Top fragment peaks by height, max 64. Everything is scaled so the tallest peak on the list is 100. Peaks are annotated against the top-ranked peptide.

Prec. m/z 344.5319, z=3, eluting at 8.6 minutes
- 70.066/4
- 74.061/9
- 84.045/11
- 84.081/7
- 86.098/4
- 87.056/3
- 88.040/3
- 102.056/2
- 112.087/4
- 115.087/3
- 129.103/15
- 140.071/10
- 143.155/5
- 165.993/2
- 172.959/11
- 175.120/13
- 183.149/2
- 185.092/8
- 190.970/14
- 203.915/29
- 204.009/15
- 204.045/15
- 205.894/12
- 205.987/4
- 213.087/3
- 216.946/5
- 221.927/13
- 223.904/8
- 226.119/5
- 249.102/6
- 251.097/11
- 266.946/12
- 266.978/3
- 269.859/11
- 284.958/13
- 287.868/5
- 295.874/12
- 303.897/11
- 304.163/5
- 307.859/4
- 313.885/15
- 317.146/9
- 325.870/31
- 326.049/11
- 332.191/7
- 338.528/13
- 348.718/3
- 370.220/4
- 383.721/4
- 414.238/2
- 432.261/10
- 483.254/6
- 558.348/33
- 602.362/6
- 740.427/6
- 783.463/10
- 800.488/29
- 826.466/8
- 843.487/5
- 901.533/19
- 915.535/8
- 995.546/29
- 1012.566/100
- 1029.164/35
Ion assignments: 175.12 y1 +R, 304.16 y2 +E, 432.26 y3 +K, 602.36 y5 +AV, 414.24 y3-H2O, 213.09 b2-H2O, 483.25 b5-H2O, 102.06 a1, 338.53 prec-H2O 3+, 74.06 imm(T), 84.05 imm(E-H2O), 84.08 imm(K-NH3), 112.09 imm(R-NH3)
Rank 1: ETAKAVKER, 0.90
Mods: none
Calculated monoisotopic mass: 1030.5771 Da
Error: -3.1 ppm
Matched intensity: 12%
Cleavages seen: 4 of 8
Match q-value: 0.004
Taxon: Homo sapiens
Measured neutral mass: 1030.574 Da
Order not fixed by the main ion series: E1-K4, A5-V6

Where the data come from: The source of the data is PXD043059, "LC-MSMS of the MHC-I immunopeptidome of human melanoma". The sample material stems from Homo sapiens. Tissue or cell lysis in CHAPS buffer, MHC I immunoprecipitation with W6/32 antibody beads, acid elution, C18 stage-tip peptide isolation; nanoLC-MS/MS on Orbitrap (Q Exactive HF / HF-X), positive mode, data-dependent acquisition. Experimental condition: extract: MHC class I immunoprecipitated peptides. Protease: none.